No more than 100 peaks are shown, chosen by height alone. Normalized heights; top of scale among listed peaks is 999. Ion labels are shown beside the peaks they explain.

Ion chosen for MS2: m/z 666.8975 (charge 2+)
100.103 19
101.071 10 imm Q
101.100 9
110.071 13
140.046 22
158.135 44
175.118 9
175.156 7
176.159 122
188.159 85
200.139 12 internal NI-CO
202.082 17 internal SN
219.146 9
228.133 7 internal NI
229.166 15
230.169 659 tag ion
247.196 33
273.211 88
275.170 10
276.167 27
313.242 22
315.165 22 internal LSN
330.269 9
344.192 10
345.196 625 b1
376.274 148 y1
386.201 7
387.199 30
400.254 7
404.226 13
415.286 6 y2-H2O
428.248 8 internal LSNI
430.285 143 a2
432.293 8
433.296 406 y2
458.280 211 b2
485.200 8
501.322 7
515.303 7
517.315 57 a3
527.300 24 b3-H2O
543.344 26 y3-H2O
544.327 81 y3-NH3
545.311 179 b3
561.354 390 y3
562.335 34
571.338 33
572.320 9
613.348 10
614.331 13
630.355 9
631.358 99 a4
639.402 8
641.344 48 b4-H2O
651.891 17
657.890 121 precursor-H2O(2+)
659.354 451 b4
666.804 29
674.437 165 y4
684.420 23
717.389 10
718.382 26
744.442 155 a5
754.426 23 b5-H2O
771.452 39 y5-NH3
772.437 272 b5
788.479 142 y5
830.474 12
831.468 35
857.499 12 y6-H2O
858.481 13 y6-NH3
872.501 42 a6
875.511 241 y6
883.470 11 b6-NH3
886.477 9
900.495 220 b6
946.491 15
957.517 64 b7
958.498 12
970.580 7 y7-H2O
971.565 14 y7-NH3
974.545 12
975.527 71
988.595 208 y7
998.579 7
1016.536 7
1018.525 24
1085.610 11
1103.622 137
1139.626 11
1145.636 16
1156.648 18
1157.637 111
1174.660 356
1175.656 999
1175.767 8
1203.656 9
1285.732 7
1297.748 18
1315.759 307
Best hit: (+229.16)-DLSNIQGK(+229.16) (almost certain)
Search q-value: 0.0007 | Protein: Spectrin beta chain (NEMVEDRAFT_v1g165235, A7S1C0) | Protein positions: 1285-1292 | Observed mass: 1331.780 Da | Order taken from the database: none

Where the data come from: The analysed material came from Nematostella vectensis. Conditions of this sample: material: decellularized mesoglea (extracellular matrix). The protein sample was treated with trypsin for digestion. Instrument of acquisition: Q Exactive.